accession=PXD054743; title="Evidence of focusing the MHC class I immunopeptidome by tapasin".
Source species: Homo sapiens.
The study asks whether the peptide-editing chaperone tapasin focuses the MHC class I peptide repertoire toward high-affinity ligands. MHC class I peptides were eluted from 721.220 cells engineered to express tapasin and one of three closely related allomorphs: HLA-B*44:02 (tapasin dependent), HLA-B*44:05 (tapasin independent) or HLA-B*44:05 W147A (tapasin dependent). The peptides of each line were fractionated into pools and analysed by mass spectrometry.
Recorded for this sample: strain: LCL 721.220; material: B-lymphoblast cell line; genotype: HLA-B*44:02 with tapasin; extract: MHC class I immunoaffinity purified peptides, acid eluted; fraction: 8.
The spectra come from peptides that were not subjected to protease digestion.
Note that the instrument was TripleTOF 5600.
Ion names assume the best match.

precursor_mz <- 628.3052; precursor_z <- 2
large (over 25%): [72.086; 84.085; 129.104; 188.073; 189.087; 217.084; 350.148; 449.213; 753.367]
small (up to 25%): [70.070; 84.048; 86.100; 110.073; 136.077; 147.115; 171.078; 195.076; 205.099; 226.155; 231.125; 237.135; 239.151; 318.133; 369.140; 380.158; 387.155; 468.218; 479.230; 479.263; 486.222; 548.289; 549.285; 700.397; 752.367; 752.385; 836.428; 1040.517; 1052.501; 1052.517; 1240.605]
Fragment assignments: 110.073: Imm-H | 189.087: a2 | 205.099: y1 | 217.084: b2 | 318.133: b3 | 350.148: PDH internal | 387.155: b4-H2O | 449.213: VPDH internal | 486.222: b5-H2O | 752.367: y6
Suggested sequence: SETSVPDHVVW
Chance of being right: 90%
Elemental formula: C56H82N14O19
Mass error: +6.2 ppm
Bonds covered: 4 of 10
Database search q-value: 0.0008
Precursor neutral mass: 1254.596 Da
Stretches of unproven order: S1-E2, S4-V5, P6-V10